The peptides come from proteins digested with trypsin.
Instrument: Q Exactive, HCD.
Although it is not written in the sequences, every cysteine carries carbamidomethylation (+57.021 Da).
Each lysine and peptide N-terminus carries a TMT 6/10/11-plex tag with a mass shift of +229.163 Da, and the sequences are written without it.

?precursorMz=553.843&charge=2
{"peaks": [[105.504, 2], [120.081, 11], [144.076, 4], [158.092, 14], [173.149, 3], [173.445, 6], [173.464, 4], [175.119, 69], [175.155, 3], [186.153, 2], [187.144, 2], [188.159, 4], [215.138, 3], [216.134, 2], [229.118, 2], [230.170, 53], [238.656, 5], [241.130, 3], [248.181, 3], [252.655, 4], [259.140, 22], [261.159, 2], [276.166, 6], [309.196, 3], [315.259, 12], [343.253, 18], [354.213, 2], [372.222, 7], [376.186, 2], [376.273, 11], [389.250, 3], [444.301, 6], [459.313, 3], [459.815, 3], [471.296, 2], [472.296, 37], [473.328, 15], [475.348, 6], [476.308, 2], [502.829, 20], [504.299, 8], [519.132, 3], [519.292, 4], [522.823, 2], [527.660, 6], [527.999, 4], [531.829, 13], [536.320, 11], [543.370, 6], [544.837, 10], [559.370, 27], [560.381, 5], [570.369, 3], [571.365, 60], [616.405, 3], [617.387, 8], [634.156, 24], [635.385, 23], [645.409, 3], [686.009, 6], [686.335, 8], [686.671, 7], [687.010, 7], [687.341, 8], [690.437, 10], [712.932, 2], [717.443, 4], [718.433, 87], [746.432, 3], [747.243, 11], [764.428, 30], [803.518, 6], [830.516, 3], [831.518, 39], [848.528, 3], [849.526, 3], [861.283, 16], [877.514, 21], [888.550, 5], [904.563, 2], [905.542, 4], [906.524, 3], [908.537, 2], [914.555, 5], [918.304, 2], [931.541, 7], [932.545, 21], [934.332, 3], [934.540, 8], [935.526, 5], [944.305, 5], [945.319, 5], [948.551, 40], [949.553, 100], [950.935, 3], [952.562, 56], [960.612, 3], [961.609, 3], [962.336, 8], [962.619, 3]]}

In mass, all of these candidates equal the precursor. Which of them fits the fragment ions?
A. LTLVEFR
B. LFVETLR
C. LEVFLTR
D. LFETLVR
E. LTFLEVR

C = LEVFLTR. Matched b and y ions by option: 4 for A, 5 for B, 11 for C, 3 for D and 4 for E.

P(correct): 0.99
Identified fragments: 718.433 [b4]; 175.119 [y1]; 571.365 [b3]; 230.170 [intact tag]; 831.518 [b5]; 472.296 [b2]; 764.428 [y6]; 635.385 [y5]; 259.140 [y2-NH3]; 343.253 [b1]; 158.092 [y1-NH3]; 315.259 [a1]; 536.320 [y4]; 120.081 [imm. F]; 690.437 [a4]; 544.837 [prec-H2O++]; 372.222 [y3-NH3]; 543.370 [a3]; 803.518 [a5]; 444.301 [a2]; 276.166 [y2]; 914.555 [b6-H2O]; 519.292 [y4-NH3]; 389.250 [y3]; 215.138 [LT internal]; 376.186 [EVF internal]; 229.118 [EV internal]; 187.144 [LT-CO internal]; 261.159 [FL internal]